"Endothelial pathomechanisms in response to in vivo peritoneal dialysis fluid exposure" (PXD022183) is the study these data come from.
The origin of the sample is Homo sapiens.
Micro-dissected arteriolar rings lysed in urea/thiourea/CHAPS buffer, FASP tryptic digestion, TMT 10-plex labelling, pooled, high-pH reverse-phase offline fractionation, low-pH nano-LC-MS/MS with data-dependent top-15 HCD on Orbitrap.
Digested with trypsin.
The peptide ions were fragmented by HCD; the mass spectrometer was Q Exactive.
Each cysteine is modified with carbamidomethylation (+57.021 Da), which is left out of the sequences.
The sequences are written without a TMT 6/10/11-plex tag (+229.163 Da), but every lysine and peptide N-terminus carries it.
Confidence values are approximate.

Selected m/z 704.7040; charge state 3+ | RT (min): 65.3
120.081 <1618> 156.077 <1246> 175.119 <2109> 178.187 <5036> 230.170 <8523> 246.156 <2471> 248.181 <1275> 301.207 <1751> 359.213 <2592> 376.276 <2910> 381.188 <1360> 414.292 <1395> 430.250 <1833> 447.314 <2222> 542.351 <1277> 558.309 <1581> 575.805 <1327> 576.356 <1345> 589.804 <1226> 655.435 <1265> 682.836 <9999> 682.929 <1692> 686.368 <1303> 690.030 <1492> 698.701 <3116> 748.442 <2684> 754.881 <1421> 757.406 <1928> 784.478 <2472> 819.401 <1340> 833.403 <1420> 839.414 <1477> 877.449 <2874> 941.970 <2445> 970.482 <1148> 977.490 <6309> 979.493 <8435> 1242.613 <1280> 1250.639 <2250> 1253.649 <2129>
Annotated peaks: 230.170 [intact tag] | 359.213 [b1] | 376.276 [y1] | 430.250 [b2] | 447.314 [y2] | 558.309 [b3] | 576.356 [y3] | 686.368 [b4] | 698.701 [precursor-H2O 3+] | 748.442 [y5] | 757.406 [b5] | 877.449 [y16 2+] | 1242.613 [y11]
Peptide call: EAQQALGSAAADATEAK, carrying a sodium ion in place of a proton (+21.982 Da) at an undetermined site
Reliability: fairly confident, 90%
Protein: Laminin subunit gamma-1 (LAMC1, P11047) | Location: 1407-1423 | Taxon: Homo sapiens